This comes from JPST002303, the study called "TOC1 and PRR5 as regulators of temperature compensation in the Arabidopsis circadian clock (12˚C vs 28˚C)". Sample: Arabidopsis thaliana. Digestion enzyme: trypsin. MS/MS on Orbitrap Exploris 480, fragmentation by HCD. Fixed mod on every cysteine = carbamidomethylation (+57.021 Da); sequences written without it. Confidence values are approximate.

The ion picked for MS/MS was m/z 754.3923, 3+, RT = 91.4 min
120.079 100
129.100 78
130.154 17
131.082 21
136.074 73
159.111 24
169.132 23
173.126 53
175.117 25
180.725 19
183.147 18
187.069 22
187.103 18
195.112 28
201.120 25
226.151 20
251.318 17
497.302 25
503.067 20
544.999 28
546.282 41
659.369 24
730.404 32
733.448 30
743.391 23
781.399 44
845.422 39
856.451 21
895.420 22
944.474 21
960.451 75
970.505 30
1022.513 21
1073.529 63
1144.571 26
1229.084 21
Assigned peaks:
175.117  y1
546.282  y4
659.369  y5
730.404  y6
845.422  y7
960.451  y8
1073.529  y9
1144.571  y10
743.391  b7
856.451  b8
970.505  b9
131.082  a2
187.069  internal DA
120.079  imm(F)
Likeliest peptide: GTEIDKVLNFAIDDAILEER
Certainty: confident
Next best: nothing close
Molecular formula: C99H161N25O35 | Calculated monoisotopic mass: 2260.1587 Da | Mass error: -1.6 ppm | Cleavages seen: 11 of 19 | Residues the ladder does not order: G1-V7, L17-E19